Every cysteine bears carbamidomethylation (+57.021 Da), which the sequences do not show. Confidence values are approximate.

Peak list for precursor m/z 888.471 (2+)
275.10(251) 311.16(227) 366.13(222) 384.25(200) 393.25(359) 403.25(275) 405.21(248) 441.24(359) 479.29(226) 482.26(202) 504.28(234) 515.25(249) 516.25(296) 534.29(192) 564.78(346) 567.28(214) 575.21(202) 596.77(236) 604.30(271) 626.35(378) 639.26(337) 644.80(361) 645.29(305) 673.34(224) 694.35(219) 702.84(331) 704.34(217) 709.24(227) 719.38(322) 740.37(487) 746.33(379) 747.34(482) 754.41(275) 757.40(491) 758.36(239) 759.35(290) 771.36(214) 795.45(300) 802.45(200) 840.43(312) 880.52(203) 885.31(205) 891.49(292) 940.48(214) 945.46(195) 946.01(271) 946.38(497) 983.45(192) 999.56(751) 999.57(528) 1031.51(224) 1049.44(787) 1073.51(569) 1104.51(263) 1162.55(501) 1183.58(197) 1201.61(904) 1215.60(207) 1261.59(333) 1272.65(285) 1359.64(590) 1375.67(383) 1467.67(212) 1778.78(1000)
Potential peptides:
1. YVLQASDPAVSQAWIK (0.90)
PTMs: none
Molecular formula: C82H126N20O24
Bond coverage: 5 of 15
Protein's organism: Mus musculus
Precursor neutral mass: 1774.927 Da
Fragment matches:
ion	m/z
b_4	504.28
y_14^2	757.40
b_9	945.46
y_9	999.56
y_11	1201.61
y_12	1272.65

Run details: The sample analysed here came from Mus musculus. The digestion used trypsin. Source instrument: timsTOF Pro. Peaks come from MaxQuant's processed lists, in which most multiply charged fragments are given as 1+.